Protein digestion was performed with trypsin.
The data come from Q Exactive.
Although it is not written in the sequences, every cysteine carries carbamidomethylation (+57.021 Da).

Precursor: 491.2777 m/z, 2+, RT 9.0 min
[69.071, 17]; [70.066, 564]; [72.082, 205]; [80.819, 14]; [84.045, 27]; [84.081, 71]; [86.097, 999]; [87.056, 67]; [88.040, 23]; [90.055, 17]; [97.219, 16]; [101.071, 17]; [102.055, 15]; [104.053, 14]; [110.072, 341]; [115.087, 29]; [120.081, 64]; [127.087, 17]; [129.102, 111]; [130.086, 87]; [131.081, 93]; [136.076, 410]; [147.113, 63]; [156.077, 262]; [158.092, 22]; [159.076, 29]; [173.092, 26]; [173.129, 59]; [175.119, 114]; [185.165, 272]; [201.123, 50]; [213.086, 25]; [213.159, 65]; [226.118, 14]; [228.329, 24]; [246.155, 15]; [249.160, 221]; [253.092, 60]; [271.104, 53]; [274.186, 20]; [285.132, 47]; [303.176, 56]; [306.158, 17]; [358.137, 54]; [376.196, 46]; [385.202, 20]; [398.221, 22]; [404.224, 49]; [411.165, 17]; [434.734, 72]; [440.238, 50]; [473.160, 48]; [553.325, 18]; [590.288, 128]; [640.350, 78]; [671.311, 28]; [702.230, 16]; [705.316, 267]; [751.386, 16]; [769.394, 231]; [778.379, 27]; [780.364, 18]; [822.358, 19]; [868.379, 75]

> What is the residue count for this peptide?
The peptide has 8 residues.

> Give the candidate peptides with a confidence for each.
LVESLHQR, very strong, 99%

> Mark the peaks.
y1: 175.119
y2: 303.176
y3: 440.238
y4: 553.325
y5: 640.350
y6: 769.394
y6^2: 385.202
y7^2: 434.734
b2: 213.159
b7^2: 404.224
y1-NH3: 158.092
y6-H2O: 751.386
y6-H2O^2: 376.196
a2: 185.165
internal SL-CO: 173.129
internal SL: 201.123
V immonium: 72.082
E-H2O immonium: 84.045
L/I immonium: 86.097
Q immonium: 101.071
E immonium: 102.055
H immonium: 110.072

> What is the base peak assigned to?
The ion observed at m/z 86.097 is L/I immonium. It represents the immonium ion of leucine or isoleucine.

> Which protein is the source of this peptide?
Multidrug ABC transporter ATP-binding protein (A0A1P8VQ76), residues 240 to 247; number of other genes with the same peptide: 1.

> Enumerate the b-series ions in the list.
b2 and b7.

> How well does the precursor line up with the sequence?
With a calculated m/z of 491.2774, the error comes to +0.5 ppm.